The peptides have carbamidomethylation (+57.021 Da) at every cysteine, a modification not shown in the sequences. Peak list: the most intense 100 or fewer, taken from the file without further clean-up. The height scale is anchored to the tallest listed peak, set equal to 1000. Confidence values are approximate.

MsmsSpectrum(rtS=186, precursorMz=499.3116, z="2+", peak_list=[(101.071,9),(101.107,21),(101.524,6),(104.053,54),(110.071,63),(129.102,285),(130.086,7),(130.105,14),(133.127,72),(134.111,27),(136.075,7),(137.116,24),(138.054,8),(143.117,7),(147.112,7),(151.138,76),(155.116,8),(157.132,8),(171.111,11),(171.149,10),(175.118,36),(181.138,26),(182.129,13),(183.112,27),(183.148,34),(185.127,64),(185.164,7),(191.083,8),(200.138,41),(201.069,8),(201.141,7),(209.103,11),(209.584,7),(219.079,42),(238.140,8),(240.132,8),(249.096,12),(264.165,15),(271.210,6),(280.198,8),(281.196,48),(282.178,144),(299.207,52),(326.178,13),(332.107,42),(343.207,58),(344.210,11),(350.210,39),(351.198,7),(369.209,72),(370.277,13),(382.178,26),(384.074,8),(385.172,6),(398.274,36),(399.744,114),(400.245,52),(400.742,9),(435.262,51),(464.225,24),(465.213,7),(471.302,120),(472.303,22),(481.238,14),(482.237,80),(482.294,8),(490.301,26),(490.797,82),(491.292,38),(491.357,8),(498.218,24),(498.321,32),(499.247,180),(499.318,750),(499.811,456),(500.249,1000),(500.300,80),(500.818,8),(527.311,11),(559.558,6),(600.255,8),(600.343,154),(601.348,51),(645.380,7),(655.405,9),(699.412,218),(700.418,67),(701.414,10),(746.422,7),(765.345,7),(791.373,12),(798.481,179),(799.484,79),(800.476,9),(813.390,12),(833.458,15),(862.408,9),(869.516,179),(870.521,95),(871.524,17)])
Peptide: KAVVEKPAR
Confidence in the match: confident
Other contenders: -
Formula: C44H80N14O12; Calculated monoisotopic mass: 996.6080 Da; Precursor mass error: +0.6 ppm; Bond coverage: 7 of 8; From protein: Pre-mRNA-splicing factor ATP-dependent RNA helicase DHX16 (DHX16, O60231); Residues: 73-81
Peak annotations: a1+ = 101.11, int. AV-CO = 143.12, int. AV = 171.11, y1+ = 175.12, b2-H2O+ = 182.13, b2-NH3+ = 183.11, b2+ = 200.14, b2+ 13C = 201.14, a3+ = 271.21, b3-H2O+ = 281.20, b3-NH3+ = 282.18, b3+ = 299.21, y3-NH3+ = 326.18, y3+ = 343.21, y3+ 13C = 344.21, y6++ = 350.21, a4+ = 370.28, b4+ = 398.27, y7++ = 399.74, y7++ 13C = 400.25, y8++ = 435.26, y4+ = 471.30, y4+ 13C = 472.30, precursor-H2O++ = 490.30, precursor-NH3++ = 490.80, a5+ = 499.32, b5+ = 527.31, y5+ = 600.34, y5+ 13C = 601.35, b6+ = 655.41, y6+ = 699.41, y6+ 13C = 700.42, y7+ = 798.48, y7+ 13C = 799.48, y8+ = 869.52, y8+ 13C = 870.52, y8+ 13C2 = 871.52

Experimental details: The biological material was derived from Homo sapiens. Sample conditions: extract: whole proteome; method: triplex SILAC (light/medium/heavy), basic reversed-phase fractionation, Q Exactive; silac mix: light lenalidomide 1 uM, medium lenalidomide 10 uM, heavy DMSO; fraction: 09. Proteins were digested with trypsin. These are HCD spectra.